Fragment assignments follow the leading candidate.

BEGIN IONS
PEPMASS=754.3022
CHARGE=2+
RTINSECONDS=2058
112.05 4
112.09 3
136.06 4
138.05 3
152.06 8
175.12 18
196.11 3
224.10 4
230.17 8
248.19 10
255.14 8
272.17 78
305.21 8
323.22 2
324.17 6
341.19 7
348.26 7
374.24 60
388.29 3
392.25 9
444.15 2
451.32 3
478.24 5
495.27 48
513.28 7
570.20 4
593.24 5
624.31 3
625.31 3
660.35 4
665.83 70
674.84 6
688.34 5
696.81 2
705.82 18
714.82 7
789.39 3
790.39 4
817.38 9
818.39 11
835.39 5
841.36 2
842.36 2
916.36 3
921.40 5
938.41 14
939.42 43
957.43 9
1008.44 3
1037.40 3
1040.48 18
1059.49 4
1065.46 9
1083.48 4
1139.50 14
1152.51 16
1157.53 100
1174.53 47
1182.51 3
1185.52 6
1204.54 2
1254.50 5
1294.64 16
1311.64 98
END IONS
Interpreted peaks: 112.09 (R-NH3 immonium), 175.12 (y1+), 255.14 (y2-NH3+), 272.17 (y2+), 305.21 (cleaved tag), 341.19 (y3-H3PO4+), 444.15 (PGC[Carbamidomethyl]E internal), 495.27 (y5-H3PO4+), 593.24 (y5+), 624.31 (y6-H3PO4+), 688.34 (b4-H3PO4+), 817.38 (b5-H3PO4+), 841.36 (y8-H3PO4+), 842.36 (y8-H3PO4+ iso1), 938.41 (y9-H3PO4+)
Plausible peptides:
1) [TMTpro]-S[Phospho]PGC[Carbamidomethyl]EPGS[Phospho]PR (confident, 99%)
Mods: a TMTpro tag on the N-terminus, phosphorylation on S1, carbamidomethylation on C4 and phosphorylation on S8
Chemical formula: C49[13C]7H93N15[15N]2O25P2S
Precursor error: -0.1 ppm
Backbone bonds with an ion: 3 of 9
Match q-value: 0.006

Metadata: Derived from Mus musculus. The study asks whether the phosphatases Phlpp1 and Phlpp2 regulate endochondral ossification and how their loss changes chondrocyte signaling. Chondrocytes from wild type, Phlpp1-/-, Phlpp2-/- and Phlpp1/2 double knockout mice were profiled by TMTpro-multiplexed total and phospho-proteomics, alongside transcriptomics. Experimental condition: material: chondrocytes; extract: phosphopeptide enriched (Fe-NTA); fraction: 09. Peptides were generated by digestion with trypsin. Instrument for these spectra: Orbitrap Fusion Lumos.